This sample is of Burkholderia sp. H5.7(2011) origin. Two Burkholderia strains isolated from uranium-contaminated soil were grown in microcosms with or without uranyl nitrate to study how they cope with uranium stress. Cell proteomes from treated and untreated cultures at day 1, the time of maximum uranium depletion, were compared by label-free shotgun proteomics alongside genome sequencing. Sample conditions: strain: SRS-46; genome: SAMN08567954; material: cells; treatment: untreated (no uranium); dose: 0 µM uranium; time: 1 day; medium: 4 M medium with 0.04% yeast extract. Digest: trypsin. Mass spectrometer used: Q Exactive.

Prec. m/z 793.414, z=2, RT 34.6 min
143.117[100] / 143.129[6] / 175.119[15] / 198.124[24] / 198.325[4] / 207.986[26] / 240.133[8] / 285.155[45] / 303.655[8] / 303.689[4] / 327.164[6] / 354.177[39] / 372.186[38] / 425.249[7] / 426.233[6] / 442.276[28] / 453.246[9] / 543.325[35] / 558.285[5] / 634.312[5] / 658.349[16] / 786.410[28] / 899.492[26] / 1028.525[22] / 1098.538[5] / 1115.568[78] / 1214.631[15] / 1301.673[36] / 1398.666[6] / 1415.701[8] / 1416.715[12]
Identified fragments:
| m/z | ion |
|---|---|
| 175.12 | y1 +R |
| 442.28 | y4 +PAV |
| 543.33 | y5 +T |
| 658.35 | y6 +D |
| 786.41 | y7 +Q |
| 899.49 | y8 +L |
| 1028.53 | y9 +E |
| 1115.57 | y10 +S |
| 1214.63 | y11 +V |
| 1301.67 | y12 +S |
| 1415.70 | y13 +N |
| 285.16 | b2 +[Carbamidomethyl]-LN |
| 372.19 | b3 +S |
| 558.29 | b5 +VS |
| 425.25 | y4-NH3 |
| 1098.54 | y10-NH3 |
| 1398.67 | y13-NH3 |
| 354.18 | b3-H2O |
| 453.25 | b4-H2O |
| 143.12 | a1 |
| 1416.72 | y13 iso1 |
Possible sequences:
1) [Carbamidomethyl]-LNSVSELQDTPAVR (85%)
Elemental formula: C66H112N20O25; Explained intensity: 85%; Bond coverage: 11 of 13; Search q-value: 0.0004; Residues the ladder does not order: P11-V13